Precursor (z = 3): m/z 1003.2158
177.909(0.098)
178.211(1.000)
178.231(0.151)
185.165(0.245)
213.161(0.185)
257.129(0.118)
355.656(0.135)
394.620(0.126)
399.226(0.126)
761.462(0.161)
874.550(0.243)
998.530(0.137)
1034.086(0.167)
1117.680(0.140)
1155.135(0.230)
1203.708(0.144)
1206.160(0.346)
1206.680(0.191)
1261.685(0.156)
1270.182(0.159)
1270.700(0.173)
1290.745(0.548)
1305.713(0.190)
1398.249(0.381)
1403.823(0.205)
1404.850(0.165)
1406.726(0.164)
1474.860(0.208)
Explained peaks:
* 761.462 = y6
* 874.550 = y7 +L
* 1203.708 = y10 +SLE
* 1290.745 = y11 +S
* 1403.823 = y12 +L
* 1474.860 = y13 +A
* 1034.086 = y18^2+
* 1155.135 = y19^2+ +K(+114.04)
* 1398.249 = y24^2+
* 213.161 = b2 +VL
* 399.226 = b4 +GE
* 185.165 = a2
Proposed sequence: VLGEAQTK(+114.04)AQHQQALSSLELLNVLFR (90%)
Mods: a diglycine remnant of ubiquitin on K8 | Chemical formula: C132H219N39O41 | Share of listed intensity explained: 45% | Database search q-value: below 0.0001 | Taxon: Homo sapiens | Measured neutral mass: 3006.626 Da

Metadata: The sample derives from Homo sapiens. The sample: strain: HEK293T; material: cells; genotype: mysterin RZ finger mutant (H4509A) overexpression; extract: K-ε-GG ubiquitin remnant peptide enrichment. For digestion, trypsin was used. Fragmentation by HCD; spectra measured on Orbitrap Fusion Lumos.